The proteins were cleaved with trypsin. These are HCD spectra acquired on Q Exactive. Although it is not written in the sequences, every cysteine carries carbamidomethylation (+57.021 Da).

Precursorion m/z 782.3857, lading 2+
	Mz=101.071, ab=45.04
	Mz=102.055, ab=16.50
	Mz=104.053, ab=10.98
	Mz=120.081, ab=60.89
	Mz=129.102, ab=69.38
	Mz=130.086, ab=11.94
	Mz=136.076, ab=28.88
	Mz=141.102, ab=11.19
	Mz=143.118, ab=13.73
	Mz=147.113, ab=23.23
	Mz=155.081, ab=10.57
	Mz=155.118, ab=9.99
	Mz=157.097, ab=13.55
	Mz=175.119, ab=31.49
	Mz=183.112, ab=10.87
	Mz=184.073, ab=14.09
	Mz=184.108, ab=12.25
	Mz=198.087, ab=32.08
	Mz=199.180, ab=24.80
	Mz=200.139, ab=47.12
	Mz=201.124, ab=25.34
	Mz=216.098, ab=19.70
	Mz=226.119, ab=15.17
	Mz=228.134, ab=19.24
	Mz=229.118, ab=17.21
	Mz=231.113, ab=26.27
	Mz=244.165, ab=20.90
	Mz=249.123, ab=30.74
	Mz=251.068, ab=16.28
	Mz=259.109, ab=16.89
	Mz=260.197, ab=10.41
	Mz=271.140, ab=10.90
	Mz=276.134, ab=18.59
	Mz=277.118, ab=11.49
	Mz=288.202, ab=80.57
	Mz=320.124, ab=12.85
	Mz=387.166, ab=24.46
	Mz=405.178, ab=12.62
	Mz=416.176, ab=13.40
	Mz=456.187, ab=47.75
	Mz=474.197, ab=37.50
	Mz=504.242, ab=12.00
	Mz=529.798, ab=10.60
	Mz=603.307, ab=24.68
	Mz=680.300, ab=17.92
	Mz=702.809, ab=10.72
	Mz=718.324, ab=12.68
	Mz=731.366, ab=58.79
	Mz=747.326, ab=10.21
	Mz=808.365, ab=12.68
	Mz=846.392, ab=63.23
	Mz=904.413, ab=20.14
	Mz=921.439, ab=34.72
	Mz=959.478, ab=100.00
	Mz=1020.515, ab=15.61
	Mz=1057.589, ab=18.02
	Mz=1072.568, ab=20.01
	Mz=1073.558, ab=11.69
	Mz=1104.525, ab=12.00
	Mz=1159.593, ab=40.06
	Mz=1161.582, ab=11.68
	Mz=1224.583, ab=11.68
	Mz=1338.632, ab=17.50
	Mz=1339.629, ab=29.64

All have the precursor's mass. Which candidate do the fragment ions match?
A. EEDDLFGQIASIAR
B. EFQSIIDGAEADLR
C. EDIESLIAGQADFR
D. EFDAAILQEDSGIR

Candidate B, EFQSIIDGAEADLR.

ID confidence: 99%
Labelled peaks: 959.478 (y9+), 288.202 (y2+), 846.392 (y8+), 120.081 (immonium F), 731.366 (y7+), 101.071 (immonium Q), 1159.593 (y11+), 474.197 (b4-H2O+), 198.087 (int QS-H2O), 175.119 (y1+), 249.123 (a2+), 201.124 (int SI), 603.307 (y5+), 387.166 (b3-H2O+), 1072.568 (y10+), 216.098 (int QS), 276.134 (int FQ), 229.118 (int ID), 259.109 (b2-H2O+), 102.055 (a1+), 405.178 (b3+), 277.118 (b2+), 183.112 (int SI-H2O)